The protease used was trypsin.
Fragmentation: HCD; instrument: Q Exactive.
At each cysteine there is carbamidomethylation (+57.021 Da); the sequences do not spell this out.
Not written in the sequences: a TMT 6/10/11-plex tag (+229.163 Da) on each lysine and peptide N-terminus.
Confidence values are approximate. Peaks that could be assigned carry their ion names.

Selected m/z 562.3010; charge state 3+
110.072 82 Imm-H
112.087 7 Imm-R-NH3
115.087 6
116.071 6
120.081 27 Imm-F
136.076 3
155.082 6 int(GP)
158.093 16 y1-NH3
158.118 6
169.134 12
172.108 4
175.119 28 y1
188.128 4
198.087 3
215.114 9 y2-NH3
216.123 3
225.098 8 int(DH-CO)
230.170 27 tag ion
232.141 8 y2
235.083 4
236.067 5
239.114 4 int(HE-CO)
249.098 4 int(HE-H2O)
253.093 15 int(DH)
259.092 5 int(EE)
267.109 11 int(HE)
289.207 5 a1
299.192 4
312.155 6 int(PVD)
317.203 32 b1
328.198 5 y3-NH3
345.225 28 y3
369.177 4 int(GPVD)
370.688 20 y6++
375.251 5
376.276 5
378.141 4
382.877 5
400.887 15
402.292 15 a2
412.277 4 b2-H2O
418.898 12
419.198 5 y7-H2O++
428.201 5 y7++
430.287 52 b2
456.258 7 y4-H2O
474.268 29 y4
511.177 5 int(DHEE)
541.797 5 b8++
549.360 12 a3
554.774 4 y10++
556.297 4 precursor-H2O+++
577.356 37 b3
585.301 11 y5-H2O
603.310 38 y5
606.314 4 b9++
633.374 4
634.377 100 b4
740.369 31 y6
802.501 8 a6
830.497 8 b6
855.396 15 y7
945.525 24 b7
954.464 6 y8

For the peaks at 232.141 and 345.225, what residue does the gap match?
The separation is 113.084, consistent with leucine or isoleucine (L/I) at residue mass 113.084.

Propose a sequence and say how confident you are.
{"SLFGPVDHEELGR": 0.99}

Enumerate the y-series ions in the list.
y1, y2, y3, y4, y5, y6, y7, y8 and y10.

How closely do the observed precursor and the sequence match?
Compared with the calculated m/z (562.3001), the error amounts to +1.7 ppm.

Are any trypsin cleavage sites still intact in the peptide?
No, none.

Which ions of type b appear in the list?
b1, b2, b3, b4, b6, b7, b8 and b9.